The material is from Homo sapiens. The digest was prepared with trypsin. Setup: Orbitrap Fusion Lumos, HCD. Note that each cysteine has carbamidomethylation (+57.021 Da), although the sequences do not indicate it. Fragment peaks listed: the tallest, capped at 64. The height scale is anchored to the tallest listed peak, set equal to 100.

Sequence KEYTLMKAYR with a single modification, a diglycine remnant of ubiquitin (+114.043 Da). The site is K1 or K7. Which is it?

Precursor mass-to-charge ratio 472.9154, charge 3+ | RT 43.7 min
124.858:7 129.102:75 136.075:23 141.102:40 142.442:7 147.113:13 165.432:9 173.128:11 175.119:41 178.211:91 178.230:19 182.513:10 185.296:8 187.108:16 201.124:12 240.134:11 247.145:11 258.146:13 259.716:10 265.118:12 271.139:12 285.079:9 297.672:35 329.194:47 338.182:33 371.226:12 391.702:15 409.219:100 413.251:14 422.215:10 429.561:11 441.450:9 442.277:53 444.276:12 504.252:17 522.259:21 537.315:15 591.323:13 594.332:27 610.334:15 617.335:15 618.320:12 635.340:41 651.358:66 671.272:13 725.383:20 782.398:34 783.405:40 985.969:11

The modified site is K7, giving KEYTLMK(+114.04)AYR. K7, not K1, is consistent with b5 at 635.340, y4 at 651.358 and y5 at 782.398.

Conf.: 0.99
Assigned peaks: y1 +R at 175.119, y2 +Y at 338.182, y3 +A at 409.219, y4 +K(+114.04) at 651.358, y5 +M at 782.398, y5^2 at 391.702, b2 +KE at 258.146, b4 +YT at 522.259, b5 +L at 635.340, b2-H2O at 240.134, b5-H2O at 617.335, b5-NH3 at 618.320, immonium Y at 136.075